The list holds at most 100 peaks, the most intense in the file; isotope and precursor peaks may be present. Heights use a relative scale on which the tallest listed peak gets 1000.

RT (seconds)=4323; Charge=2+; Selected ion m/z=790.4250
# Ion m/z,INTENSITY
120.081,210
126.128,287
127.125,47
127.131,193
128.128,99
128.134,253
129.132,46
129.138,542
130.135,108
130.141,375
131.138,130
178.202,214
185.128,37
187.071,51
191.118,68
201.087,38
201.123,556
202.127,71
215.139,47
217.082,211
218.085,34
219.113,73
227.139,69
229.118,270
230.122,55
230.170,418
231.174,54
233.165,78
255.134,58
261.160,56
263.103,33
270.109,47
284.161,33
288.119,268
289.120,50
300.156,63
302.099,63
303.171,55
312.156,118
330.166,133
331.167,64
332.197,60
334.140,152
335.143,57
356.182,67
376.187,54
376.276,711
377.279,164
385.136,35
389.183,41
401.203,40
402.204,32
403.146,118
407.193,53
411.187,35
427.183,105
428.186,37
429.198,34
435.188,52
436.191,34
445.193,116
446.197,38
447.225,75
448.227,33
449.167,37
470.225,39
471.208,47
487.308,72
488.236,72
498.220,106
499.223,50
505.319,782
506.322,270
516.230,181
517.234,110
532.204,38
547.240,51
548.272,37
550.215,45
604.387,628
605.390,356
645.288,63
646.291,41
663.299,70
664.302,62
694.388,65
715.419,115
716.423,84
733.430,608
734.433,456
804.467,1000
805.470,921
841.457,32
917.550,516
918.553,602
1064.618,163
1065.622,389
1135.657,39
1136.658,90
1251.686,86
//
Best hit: DLTDAFLAEVEK[TMT6plex] 0.99
Modifications: a TMT 6/10/11-plex tag on K12
Precursor error: +0.7 ppm
Cleavages seen: 10 of 11
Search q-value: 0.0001
Observed mass: 1578.835 Da
Order not shown by the fragments: D1-L2
Ions assigned:
120.081: imm. F
126.128: reporter
127.125: reporter
127.131: reporter
128.128: reporter
128.134: reporter
129.132: reporter
129.138: reporter
130.135: reporter
130.141: reporter
131.138: reporter
185.128: internal LA
187.071: internal DA
191.118: internal AF-CO
201.087: internal AE
201.123: a2
202.127: a2 iso1
215.139: internal LT
217.082: internal TD
218.085: internal TD iso1
219.113: internal AF
229.118: b2
230.122: b2 iso1
230.170: cleaved tag
231.174: cleaved tag iso1
233.165: internal FL-CO
261.160: internal FL
270.109: internal TDA-H2O
288.119: internal TDA
289.120: internal TDA iso1
300.156: internal AEV
312.156: b3-H2O
330.166: b3
331.167: b3 iso1
332.197: internal AFL
334.140: internal DAF
335.143: internal DAF iso1
376.276: y1
377.279: y1 iso1
401.203: internal LTDA
427.183: b4-H2O
428.186: b4-H2O iso1
429.198: internal AEVE
435.188: internal TDAF
445.193: b4
446.197: b4 iso1
447.225: internal DAFL
448.227: internal DAFL iso1
487.308: y2-H2O
488.236: a5
498.220: b5-H2O
499.223: b5-H2O iso1
505.319: y2
506.322: y2 iso1
516.230: b5
517.234: b5 iso1
604.387: y3
605.390: y3 iso1
645.288: b6-H2O
646.291: b6-H2O iso1
663.299: b6
664.302: b6 iso1
715.419: y4-H2O
716.423: y4-H2O iso1
733.430: y4
734.433: y4 iso1
804.467: y5
805.470: y5 iso1
917.550: y6
918.553: y6 iso1
1064.618: y7
1135.657: y8

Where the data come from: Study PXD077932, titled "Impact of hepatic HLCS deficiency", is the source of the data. The sample under study is from Mus musculus. The protein sample was treated with trypsin for digestion. Instrument: Orbitrap Fusion Lumos, HCD.